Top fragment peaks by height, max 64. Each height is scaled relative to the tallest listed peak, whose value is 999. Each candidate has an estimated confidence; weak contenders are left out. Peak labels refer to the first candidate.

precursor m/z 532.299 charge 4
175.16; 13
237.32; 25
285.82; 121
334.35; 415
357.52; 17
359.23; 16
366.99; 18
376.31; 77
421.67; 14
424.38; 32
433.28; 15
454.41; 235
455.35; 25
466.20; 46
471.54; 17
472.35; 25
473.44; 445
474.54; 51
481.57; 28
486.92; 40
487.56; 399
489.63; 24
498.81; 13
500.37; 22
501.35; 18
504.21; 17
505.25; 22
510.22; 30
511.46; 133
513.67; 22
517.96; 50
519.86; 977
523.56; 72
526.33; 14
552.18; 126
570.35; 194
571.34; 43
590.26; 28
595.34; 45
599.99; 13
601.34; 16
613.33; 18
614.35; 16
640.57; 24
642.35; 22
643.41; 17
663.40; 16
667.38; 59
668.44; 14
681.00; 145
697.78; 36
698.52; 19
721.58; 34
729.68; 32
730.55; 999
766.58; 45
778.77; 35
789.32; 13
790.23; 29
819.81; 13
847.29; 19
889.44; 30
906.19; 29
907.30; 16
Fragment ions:
376.31 → y1
473.44 → y2
237.32 → y2²⁺
570.35 → y3
285.82 → y3²⁺
667.38 → y4
334.35 → y4²⁺
640.57 → y9²⁺
511.46 → y11³⁺
595.34 → b3
424.38 → b5²⁺
681.00 → b9²⁺
454.41 → b9³⁺
730.55 → b10²⁺
487.56 → b10³⁺
519.86 → b11³⁺
552.18 → b12³⁺
474.54 → y2 iso1
571.34 → y3 iso1
668.44 → y4 iso1
Proposed peptide: (+229.16)-EVHHDIREDVPPPK(+229.16), 99%
Modifications: a TMT 6/10/11-plex tag on the N-terminus and a TMT 6/10/11-plex tag on K14
Formula: C89[13C]8H154N24[15N]2O27
Monoisotopic mass: 2125.1686 Da
Intensity explained: 81%
Bond coverage: 7 of 13
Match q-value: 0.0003
Protein: Coxsackievirus and adenovirus receptor (CXADR, P78310)
Position in protein: 272-285
Measured neutral mass: 2125.167 Da

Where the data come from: Species sampled: Homo sapiens. The sample: run type: fraction series; material: hiPSC-derived pancreatic endocrine cells and adult pancreatic islets (mixed in TMT pool); extract: basic pH reversed-phase peptide fraction. Protein digestion was performed with trypsin. Spectra were acquired by CID fragmentation; the instrument was Orbitrap Fusion. Expect fragment mass errors of up to 0.5 m/z.